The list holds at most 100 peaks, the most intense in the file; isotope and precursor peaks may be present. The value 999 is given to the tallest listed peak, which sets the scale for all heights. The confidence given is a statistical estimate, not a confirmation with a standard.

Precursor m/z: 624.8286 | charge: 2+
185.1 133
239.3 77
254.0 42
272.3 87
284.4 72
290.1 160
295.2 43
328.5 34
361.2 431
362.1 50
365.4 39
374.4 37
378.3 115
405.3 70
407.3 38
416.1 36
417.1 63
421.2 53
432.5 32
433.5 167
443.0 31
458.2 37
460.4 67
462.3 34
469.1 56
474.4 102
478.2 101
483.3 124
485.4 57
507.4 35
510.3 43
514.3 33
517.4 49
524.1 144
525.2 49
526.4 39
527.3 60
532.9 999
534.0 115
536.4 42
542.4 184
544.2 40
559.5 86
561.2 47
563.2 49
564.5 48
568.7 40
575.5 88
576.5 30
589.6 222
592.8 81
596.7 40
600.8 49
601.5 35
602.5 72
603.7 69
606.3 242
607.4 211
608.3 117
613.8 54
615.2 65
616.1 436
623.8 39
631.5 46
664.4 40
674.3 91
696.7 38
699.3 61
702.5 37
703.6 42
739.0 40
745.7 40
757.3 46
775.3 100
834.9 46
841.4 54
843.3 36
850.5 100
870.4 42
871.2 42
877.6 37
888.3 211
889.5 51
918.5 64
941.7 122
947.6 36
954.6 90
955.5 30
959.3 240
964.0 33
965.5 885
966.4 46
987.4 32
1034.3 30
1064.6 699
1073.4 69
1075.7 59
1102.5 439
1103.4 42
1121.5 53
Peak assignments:
532.9  y9++
965.5  y8
1064.6  y9
1102.5  b10
616.1  parent-H2O++
361.2  y3
589.6  y10++
888.3  b8
290.1  y2
185.1  b2
483.3  y8++
474.4  y8-H2O++ or y4
775.3  b7
850.5  y7
674.3  b6
575.5  y5
527.3  b5
889.5  b8 isotope
362.1  y3 isotope
757.3  b7-H2O
966.4  y8 isotope
510.3  b5-NH3
1103.4  b10 isotope
870.4  b8-H2O
576.5  y5 isotope
ID: AIVDQM[Oxidation]TLAE[Methyl]K
Probability: 90%
Runners-up: none
Modifications: oxidation on M6 and methylation on E10
Chemical formula: C53H93N13O19S
Backbone bonds with an ion: 10 of 10
Neutral mass: 1247.643 Da
Residues the ladder does not order: none

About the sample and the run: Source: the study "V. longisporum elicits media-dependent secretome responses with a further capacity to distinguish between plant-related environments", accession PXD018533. Organism: Verticillium longisporum. Sample conditions: strain: Vl43; material: culture supernatant (exoproteome); medium: simulated xylem medium; time: 4 days in test medium after 4 days pre-culture. enzyme=trypsin. Spectra were acquired by CID fragmentation; the instrument was LTQ Orbitrap Velos. Fragment tolerance: 0.5 m/z.